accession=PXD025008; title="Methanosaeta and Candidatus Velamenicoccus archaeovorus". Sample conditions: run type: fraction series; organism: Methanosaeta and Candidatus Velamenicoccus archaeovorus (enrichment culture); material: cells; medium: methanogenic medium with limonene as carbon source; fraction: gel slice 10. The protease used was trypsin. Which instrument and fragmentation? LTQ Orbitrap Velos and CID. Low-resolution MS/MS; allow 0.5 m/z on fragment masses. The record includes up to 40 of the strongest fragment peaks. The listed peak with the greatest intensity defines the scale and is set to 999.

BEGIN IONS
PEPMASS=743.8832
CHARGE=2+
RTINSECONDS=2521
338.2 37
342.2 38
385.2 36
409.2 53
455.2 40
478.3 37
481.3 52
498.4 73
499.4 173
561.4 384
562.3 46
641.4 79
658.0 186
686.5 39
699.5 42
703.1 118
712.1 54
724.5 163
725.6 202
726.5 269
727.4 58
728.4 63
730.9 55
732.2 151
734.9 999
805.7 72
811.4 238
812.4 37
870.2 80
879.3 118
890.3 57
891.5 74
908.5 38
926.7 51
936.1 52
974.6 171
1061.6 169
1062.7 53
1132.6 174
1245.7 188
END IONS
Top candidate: QIIASYSYPGM(+15.99)IK
Confidence: secure
Monoisotopic mass: 1485.7538 Da
Bonds covered: 7 of 12
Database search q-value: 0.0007
Ion assignments: 338.2 -> b3-NH3, 409.2 -> b4-NH3, 561.4 -> y5, 562.3 -> y5 isotope, 724.5 -> y6, 734.9 -> p-H2O^2, 811.4 -> y7, 812.4 -> y7 isotope, 908.5 -> b8-H2O, 926.7 -> b8, 974.6 -> y8, 1061.6 -> y9, 1132.6 -> y10, 1245.7 -> y11